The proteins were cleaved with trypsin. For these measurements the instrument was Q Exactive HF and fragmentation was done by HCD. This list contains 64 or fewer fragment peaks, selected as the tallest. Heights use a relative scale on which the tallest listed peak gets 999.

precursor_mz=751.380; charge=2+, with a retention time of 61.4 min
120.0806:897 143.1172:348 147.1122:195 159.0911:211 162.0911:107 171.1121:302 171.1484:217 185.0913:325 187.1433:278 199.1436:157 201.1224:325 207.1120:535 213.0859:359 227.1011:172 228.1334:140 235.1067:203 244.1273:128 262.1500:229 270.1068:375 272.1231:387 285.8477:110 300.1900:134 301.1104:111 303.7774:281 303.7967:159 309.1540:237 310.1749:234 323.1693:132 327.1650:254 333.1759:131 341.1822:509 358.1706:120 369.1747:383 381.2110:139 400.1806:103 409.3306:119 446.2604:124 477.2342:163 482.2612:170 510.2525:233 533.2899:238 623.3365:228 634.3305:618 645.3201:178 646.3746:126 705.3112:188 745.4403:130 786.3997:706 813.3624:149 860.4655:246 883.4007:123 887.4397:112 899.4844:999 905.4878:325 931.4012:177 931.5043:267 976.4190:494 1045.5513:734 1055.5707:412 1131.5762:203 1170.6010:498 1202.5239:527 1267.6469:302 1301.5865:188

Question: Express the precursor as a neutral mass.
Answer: Taking the proton mass 1.00728 off the m/z and then multiplying by 2 gives 1500.745 Da.

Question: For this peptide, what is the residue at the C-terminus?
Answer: That is lysine (K).

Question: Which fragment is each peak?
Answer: immonium F at 120.0806, y1 at 147.1122, a2 at 207.1120, b2 at 235.1067, int. PDG at 270.1068, int. DGV at 272.1231, y2 at 310.1749, int. PDGV at 369.1747, y3 at 381.2110, int. YIEA at 477.2342, int. PDGVL at 482.2612, y4 at 510.2525, y5 at 623.3365, y11++ at 634.3305, int. PDGVLY at 645.3201, y6 at 786.3997, y7 at 899.4844, y9 at 1055.5707, y10 at 1170.6010, y11 at 1267.6469

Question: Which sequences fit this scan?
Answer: FSPDGVLYIEAYK (confidence 99%)
Likely interfering peptide: GLSSINADVLSLADK, 2+, precursor 751.91. Ions: b2 at 171.1121, y3 at 333.1759, y4 at 446.2604, y5 at 533.2899, y6 at 646.3746, y7 at 745.4403, y8 at 860.4655, y9 at 931.5043, y10 at 1045.5513